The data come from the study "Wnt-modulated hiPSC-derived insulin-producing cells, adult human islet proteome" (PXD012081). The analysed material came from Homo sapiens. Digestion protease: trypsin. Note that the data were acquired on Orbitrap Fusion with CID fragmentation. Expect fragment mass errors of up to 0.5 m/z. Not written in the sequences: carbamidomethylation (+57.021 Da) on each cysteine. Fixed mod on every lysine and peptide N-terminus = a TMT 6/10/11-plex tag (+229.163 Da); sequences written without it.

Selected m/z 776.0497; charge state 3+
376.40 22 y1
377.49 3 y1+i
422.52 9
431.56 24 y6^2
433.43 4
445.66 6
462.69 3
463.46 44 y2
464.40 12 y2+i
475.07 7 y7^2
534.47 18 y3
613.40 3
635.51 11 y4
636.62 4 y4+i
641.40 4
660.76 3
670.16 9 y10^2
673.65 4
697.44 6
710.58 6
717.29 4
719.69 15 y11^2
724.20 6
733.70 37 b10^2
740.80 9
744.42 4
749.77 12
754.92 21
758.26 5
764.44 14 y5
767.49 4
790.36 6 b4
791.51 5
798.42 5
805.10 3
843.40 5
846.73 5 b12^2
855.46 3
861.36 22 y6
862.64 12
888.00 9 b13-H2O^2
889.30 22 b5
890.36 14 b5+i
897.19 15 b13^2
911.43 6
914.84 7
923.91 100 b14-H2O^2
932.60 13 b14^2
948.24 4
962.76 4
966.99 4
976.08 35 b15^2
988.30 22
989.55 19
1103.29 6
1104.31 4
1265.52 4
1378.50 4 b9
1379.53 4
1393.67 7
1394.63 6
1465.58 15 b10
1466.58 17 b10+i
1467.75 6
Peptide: YYYAVVDCDSPETASK
Assignment confidence: 0.99
Runners-up: -
Elemental formula: C98[13C]8H158N20[15N]2O34S | Explained intensity: 67% | Bonds covered: 10 of 15 | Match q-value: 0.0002 | Organism: Homo sapiens | Measured neutral mass: 2325.127 Da